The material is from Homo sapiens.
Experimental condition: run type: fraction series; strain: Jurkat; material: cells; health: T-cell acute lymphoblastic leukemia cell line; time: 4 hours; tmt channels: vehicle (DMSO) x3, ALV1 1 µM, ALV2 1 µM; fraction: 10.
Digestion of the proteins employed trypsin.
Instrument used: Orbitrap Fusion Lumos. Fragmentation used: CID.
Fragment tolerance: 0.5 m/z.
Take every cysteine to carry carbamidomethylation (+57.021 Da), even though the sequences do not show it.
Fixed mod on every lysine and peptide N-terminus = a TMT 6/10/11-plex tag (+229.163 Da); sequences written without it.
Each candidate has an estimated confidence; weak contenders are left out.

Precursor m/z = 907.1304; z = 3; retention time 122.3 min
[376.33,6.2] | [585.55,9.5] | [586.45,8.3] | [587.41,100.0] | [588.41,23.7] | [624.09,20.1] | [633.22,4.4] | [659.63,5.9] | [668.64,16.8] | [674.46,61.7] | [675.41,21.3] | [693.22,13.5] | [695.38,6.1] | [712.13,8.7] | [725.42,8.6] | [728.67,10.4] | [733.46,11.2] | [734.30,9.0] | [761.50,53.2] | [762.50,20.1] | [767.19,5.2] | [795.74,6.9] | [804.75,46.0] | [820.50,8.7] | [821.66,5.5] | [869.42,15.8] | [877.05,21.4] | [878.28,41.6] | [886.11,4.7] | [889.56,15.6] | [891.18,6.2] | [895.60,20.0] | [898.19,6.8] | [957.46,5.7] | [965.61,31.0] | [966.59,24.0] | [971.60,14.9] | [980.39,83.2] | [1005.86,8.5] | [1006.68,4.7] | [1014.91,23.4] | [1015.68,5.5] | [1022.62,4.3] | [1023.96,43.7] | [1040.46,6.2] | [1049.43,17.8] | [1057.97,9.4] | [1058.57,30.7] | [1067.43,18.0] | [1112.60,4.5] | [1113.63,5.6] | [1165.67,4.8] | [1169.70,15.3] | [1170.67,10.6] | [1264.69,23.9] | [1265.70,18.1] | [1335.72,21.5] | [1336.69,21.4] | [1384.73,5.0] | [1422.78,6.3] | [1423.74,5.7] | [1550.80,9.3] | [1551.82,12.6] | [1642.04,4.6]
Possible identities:
- PTGTFSSGGGSVASQGFGFSSPNK (99%)
Theoretical neutral mass: 2718.3655 Da
Error: +1.4 ppm
Explained intensity: 75%
Backbone bonds with an ion: 14 of 23
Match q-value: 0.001
From protein: Nuclear pore complex protein Nup214 (NUP214, P35658)
Position in protein: 1943-1966
Organism: Homo sapiens
Observed mass: 2718.369 Da
Fragment assignments:
[376.33,6.2] <y1> | [585.55,9.5] <y9²⁺> | [586.45,8.3] <unknown> | [587.41,100.0] <y3> | [588.41,23.7] <y3 M+1> | [624.09,20.1] <b12-H2O²⁺> | [633.22,4.4] <unknown> | [659.63,5.9] <b13-H2O²⁺> | [668.64,16.8] <b13²⁺> | [674.46,61.7] <y4> | [675.41,21.3] <y4 M+1> | [693.22,13.5] <unknown> | [695.38,6.1] <unknown> | [712.13,8.7] <b14²⁺> | [725.42,8.6] <unknown> | [728.67,10.4] <y12²⁺> | [733.46,11.2] <b5> | [734.30,9.0] <unknown> | [761.50,53.2] <y5> | [762.50,20.1] <y5 M+1> | [767.19,5.2] <unknown> | [795.74,6.9] <unknown> | [804.75,46.0] <b16²⁺> | [820.50,8.7] <b6> | [821.66,5.5] <unknown> | [869.42,15.8] <unknown> | [877.05,21.4] <unknown> | [878.28,41.6] <b17²⁺ or y16²⁺> | [886.11,4.7] <unknown> | [889.56,15.6] <b7-H2O> | [891.18,6.2] <unknown> | [895.60,20.0] <unknown> | [898.19,6.8] <unknown> | [957.46,5.7] <unknown> | [965.61,31.0] <y7> | [966.59,24.0] <y7 M+1> | [971.60,14.9] <unknown> | [980.39,83.2] <b19²⁺> | [1005.86,8.5] <unknown> | [1006.68,4.7] <unknown> | [1014.91,23.4] <unknown> | [1015.68,5.5] <unknown> | [1022.62,4.3] <unknown> | [1023.96,43.7] <b20²⁺> | [1040.46,6.2] <unknown> | [1049.43,17.8] <unknown> | [1057.97,9.4] <b21-H2O²⁺> | [1058.57,30.7] <unknown> | [1067.43,18.0] <y20²⁺ or b21²⁺> | [1112.60,4.5] <y8> | [1113.63,5.6] <unknown> | [1165.67,4.8] <b11> | [1169.70,15.3] <y9> | [1170.67,10.6] <y9 M+1> | [1264.69,23.9] <b12> | [1265.70,18.1] <b12 M+1> | [1335.72,21.5] <b13> | [1336.69,21.4] <b13 M+1> | [1384.73,5.0] <y11> | [1422.78,6.3] <b14> | [1423.74,5.7] <b14 M+1> | [1550.80,9.3] <b15> | [1551.82,12.6] <unknown> | [1642.04,4.6] <y14>